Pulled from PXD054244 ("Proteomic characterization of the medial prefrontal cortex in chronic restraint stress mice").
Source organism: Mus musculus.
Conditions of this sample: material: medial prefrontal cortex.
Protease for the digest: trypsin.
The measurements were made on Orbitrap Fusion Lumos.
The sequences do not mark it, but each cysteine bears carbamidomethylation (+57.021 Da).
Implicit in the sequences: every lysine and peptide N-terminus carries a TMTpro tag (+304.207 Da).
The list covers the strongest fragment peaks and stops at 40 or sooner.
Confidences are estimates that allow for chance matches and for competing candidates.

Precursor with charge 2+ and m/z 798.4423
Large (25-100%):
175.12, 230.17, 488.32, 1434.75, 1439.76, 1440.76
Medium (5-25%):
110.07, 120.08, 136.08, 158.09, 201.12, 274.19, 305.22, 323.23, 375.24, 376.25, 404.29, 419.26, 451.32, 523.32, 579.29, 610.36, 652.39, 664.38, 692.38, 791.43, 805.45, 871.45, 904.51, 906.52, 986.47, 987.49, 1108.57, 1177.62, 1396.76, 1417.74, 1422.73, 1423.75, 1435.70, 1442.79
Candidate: NCLLTSDLTVR (99%)
Mods: only the fixed ones | Calculated monoisotopic mass: 1594.8673 Da | Precursor mass error: +1.7 ppm | Explained intensity: 40% | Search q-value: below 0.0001 | Protein match: Serine/threonine-protein kinase LMTK3 (Lmtk3, Q5XJV6) | Organism: Mus musculus | Observed mass: 1594.870 Da | Residues the ladder does not order: T5-D7
Ion assignments:
158.09 → y1-NH3
175.12 → y1
274.19 → y2
305.22 → cleaved tag
375.24 → y3
419.26 → b1
488.32 → y4
579.29 → b2
664.38 → a3
692.38 → b3
791.43 → y7
805.45 → b4
904.51 → y8
1108.57 → b7
1177.62 → y10